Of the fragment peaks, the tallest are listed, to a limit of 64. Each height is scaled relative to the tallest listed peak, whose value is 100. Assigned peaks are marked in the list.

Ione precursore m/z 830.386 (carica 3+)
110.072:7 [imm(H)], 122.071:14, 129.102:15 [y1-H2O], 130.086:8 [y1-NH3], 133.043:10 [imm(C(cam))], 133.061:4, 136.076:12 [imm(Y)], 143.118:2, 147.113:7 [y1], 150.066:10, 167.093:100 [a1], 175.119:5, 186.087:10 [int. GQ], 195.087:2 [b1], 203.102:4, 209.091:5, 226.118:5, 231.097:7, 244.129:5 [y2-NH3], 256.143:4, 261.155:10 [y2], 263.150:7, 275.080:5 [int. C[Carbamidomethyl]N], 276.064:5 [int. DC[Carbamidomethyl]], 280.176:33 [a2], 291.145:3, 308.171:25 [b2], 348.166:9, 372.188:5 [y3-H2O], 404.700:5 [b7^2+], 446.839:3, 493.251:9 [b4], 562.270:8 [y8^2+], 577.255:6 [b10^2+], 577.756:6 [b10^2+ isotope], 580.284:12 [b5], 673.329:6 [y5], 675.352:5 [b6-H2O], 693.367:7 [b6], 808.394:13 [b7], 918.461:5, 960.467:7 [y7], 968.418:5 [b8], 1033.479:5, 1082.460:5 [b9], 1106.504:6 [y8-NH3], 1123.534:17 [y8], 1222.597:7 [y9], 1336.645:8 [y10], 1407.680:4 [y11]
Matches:
* [Carbamidomethyl]-HLGQSLDC[Carbamidomethyl]NANVYMRPWENK: possible
* H[Carbamidomethyl]LGQSLDC[Carbamidomethyl]NANVYMRPWENK: possible
Too few site-determining ions to place the modification firmly.

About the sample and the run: The sample was obtained from Mus musculus. Sample conditions: strain: CD1; material: plasma; extract: heparin-bound fraction; health: normal pancreas. Proteins were subjected to digestion with trypsin. Instrument for these spectra: Q Exactive.